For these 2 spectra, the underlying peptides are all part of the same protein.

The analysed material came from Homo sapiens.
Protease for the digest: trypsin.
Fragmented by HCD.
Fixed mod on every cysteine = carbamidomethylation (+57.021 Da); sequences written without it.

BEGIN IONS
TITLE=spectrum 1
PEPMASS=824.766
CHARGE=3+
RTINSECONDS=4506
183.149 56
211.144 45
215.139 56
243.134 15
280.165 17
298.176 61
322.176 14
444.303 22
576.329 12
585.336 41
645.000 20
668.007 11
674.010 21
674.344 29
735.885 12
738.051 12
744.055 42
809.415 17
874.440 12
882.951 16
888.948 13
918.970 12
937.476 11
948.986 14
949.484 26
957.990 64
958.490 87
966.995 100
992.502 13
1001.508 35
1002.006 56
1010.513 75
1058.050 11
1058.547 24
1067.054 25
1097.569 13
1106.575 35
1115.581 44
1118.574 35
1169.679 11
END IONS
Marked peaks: int LP-CO (183.149), int LP (211.144), a2 (215.139), b2 (243.134), int PLS-H2O (280.165), int PLS (298.176), b3-H2O (322.176), y3 (444.303), y9-H2O++ (576.329), y9++ (585.336), y12++ (735.885), y19+++ (744.055), y13++ (809.415), y14-NH3++ (874.440), y14++ (882.951), b16++ (888.948), y16-H2O++ (957.990), y16-NH3++ (958.490), y16++ (966.995), y17-H2O++ (1001.508), y17-NH3++ (1002.006), y17++ (1010.513), y18-H2O++ (1058.050), y18-NH3++ (1058.547), y18++ (1067.054), y19-H2O++ (1106.575), y19++ (1115.581)
Proposed peptides: {"ELPLSPAFFGEDGIFRHDRLR": "99%"}

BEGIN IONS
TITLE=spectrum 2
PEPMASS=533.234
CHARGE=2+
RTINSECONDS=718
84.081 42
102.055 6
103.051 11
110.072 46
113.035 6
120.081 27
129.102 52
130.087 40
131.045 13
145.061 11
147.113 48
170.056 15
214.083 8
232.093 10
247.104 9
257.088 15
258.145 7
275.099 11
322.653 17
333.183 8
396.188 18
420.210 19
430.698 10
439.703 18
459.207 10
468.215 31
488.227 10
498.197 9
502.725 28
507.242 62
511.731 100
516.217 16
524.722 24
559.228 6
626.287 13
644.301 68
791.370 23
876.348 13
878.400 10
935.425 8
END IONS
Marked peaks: K-NH3 immonium (84.081), E immonium (102.055), a1 (103.051), H immonium (110.072), F immonium (120.081), y1-H2O (129.102), y1-NH3 (130.087), b1 (131.045), int GS (145.061), y1 (147.113), b2-H2O (170.056), int SSG-H2O (214.083), int SSG (232.093), a3 (247.104), b3-H2O (257.088), y2-H2O (258.145), b3 (275.099), y6++ (322.653), y7++ (396.188), y4 (420.210), y8-H2O++ (430.698), y8++ (439.703), y9-H2O++ (459.207), y9++ (468.215), y5 (507.242), parent-NH3++ (524.722), b5 (559.228), y6-H2O (626.287), y6 (644.301), y7 (791.370), y8 (878.400), y9 (935.425)
Proposed peptides: {"[Carbamyl]-SGSFHSSGEK": "99%"}

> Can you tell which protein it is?
Pre-B-cell leukemia transcription factor-interacting protein 1 (PBXIP1, Q96AQ6).

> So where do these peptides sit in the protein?
SGSFHSSGEK (545-554), ELPLSPAFFGEDGIFRHDRLR (635-655).

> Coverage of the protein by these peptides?
Coverage by residue: 31 of 731 (4%).